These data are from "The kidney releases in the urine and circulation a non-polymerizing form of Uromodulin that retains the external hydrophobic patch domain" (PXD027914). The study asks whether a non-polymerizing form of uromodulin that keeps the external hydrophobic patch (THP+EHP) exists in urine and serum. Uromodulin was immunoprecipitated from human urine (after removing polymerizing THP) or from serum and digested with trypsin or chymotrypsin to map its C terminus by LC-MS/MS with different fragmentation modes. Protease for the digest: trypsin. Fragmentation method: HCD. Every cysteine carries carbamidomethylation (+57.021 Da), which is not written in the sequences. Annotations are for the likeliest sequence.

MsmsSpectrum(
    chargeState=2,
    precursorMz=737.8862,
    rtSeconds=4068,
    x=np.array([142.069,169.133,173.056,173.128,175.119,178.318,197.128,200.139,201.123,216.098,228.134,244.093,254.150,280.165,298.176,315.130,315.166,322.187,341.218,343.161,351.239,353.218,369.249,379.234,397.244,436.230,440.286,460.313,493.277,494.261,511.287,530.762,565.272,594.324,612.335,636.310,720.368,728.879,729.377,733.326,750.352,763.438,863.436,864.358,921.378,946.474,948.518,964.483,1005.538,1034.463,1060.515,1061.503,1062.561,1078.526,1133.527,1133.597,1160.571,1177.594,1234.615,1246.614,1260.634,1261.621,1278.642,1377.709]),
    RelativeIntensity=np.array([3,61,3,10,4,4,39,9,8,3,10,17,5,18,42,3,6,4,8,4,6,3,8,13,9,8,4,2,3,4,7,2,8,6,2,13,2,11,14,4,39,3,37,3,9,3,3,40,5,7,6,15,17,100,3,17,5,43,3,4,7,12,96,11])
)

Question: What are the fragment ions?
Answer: 169.133: a(2) | 173.128: internal VT-CO | 175.119: y(1) | 197.128: b(2) | 200.139: internal LN-CO | 201.123: internal VT | 216.098: internal NT | 228.134: internal LN | 244.093: internal EN | 280.165: b(3)-H2O | 298.176: b(3) | 315.130: internal NAE | 315.166: internal TVN | 322.187: y(2) | 369.249: a(4) | 379.234: b(4)-H2O | 397.244: b(4) | 436.230: y(3) | 493.277: b(5)-H2O | 494.261: b(5)-NH3 | 511.287: b(5) | 530.762: y(9)-H2O 2+ | 565.272: y(4) | 594.324: b(6)-H2O | 612.335: b(6) | 636.310: y(5) | 728.879: prec-H2O 2+ | 729.377: prec-NH3 2+ | 733.326: y(6)-NH3 | 750.352: y(6) | 863.436: y(7) | 946.474: y(8)-H2O | 964.483: y(8) | 1060.515: y(9)-H2O | 1061.503: y(9)-NH3 | 1078.526: y(9) | 1160.571: y(10)-NH3 | 1177.594: y(10) | 1260.634: y(11)-H2O | 1261.621: y(11)-NH3 | 1278.642: y(11) | 1377.709: y(12)

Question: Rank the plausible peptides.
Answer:
#1 PVTVNTLNAENFR [99%]

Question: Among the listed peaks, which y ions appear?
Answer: y1, y2, y3, y4, y5, y6, y7, y8, y9, y10, y11 and y12.

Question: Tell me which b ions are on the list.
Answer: b2, b3, b4, b5 and b6.

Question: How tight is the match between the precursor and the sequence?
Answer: The error is +0.2 ppm relative to the theoretical m/z of 737.8861.

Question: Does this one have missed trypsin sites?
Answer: It has none.